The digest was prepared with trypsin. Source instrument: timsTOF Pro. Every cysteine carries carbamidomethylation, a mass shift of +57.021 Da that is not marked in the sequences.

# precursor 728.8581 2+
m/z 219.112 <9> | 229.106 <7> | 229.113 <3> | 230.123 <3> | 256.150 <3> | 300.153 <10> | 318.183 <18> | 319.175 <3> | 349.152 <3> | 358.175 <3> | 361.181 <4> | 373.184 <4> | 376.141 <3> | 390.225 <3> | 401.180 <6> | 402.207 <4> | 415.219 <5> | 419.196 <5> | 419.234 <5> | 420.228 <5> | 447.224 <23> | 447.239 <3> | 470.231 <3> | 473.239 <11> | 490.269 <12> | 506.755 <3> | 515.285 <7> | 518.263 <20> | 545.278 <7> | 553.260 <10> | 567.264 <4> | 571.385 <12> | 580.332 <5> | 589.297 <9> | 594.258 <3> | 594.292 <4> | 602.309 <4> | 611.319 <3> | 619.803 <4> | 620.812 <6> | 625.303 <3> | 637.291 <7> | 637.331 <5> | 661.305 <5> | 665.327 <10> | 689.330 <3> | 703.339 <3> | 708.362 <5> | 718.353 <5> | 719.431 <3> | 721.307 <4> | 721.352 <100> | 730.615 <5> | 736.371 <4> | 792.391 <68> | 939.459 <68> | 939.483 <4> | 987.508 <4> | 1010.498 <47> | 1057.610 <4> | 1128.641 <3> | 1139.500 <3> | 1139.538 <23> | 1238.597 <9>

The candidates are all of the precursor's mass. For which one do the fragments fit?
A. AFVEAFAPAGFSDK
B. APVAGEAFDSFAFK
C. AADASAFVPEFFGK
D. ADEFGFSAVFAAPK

The peptide is AFVEAFAPAGFSDK (A). Ion types: b and y; matched: 16 for A, 0 for B, 0 for C and 0 for D.

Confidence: secure
Matched peaks: {"y7": 721.35, "y8": 792.39, "y9": 939.46, "y10": 1010.50, "b4": 447.22, "y11": 1139.54, "b5": 518.26, "b3": 318.18, "a5": 490.27, "y5": 553.26, "b6": 665.33, "b2": 219.11, "y12": 1238.60, "a6": 637.33, "EAFA internal": 419.20, "b7-18": 718.35, "b7": 736.37, "y12(2+)": 619.80, "y7(2+)": 361.18, "y7-18": 703.34, "y9(2+)": 470.23}